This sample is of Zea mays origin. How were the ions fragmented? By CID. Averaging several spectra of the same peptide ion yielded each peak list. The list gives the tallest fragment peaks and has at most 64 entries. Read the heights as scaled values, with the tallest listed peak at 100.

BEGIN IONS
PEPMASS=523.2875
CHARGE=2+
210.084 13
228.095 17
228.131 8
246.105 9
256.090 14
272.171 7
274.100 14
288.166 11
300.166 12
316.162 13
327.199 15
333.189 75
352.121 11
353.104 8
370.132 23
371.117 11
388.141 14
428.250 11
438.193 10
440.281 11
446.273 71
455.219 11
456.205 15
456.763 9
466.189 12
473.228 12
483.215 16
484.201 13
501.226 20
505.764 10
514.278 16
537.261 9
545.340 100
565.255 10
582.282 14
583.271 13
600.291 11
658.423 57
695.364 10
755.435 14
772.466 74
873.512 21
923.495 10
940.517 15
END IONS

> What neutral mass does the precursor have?
That works out to 1044.560 Da: (m/z − 1.00728) × 2.

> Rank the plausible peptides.
DGTNIVLWK - 99%

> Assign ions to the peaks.
545.340 y4; 333.189 y2; 772.466 y6; 446.273 y3; 658.423 y5; 370.132 b4-H2O; 873.512 y7; 501.226 b5; 514.278 prec-H2O^2+; 483.215 b5-H2O; 327.199 NIV internal; 388.141 b4; 256.090 b3-H2O; 274.100 b3; 755.435 y6-NH3; 582.282 b6-H2O; 484.201 b5-NH3; 316.162 y2-NH3; 583.271 b6-NH3; 300.166 LW internal; 473.228 a5; 428.250 y7-H2O^2+; 440.281 NIVL internal; 371.117 b4-NH3; 600.291 b6; 695.364 b7-H2O; 456.763 y8-H2O^2+; 246.105 a3; 228.131 NI internal; 272.171 LW-CO internal

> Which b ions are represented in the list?
b3, b4, b5 and b6.

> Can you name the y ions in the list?
y2, y3, y4, y5, y6 and y7.